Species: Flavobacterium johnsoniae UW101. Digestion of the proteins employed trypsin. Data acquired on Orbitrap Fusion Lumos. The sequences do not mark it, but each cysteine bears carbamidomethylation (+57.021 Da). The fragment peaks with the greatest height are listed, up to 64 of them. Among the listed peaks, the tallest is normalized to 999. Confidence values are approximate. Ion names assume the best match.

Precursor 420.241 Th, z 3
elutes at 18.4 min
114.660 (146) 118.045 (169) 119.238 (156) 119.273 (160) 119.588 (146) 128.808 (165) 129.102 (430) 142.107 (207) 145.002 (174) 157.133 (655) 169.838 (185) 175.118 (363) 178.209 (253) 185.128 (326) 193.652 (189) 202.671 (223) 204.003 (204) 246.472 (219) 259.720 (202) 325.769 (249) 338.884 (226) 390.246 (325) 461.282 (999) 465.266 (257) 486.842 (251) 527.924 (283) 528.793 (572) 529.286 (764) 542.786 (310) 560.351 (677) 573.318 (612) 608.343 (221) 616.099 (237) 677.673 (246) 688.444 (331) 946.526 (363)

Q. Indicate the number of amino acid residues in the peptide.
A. It contains 11 residues.

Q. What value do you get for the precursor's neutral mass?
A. Neutral mass: 1257.701 Da; formula: (m/z − 1.00728) × 3.

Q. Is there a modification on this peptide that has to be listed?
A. None to report.

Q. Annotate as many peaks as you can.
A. 157.133 = a2 | 175.118 = y1 | 185.128 = b2 | 390.246 = y3 | 461.282 = y4 | 528.793 = y9-H2O²⁺ | 529.286 = y9-NH3²⁺ | 560.351 = y5 | 573.318 = y10²⁺ | 688.444 = y6 | 946.526 = y8

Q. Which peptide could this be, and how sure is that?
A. LAQEEKVASKR - high

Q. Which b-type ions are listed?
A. b2.

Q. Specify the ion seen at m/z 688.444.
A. The peak at m/z 688.444 comes from y6, that is, the last 6 residues (KVASKR), charge 1+.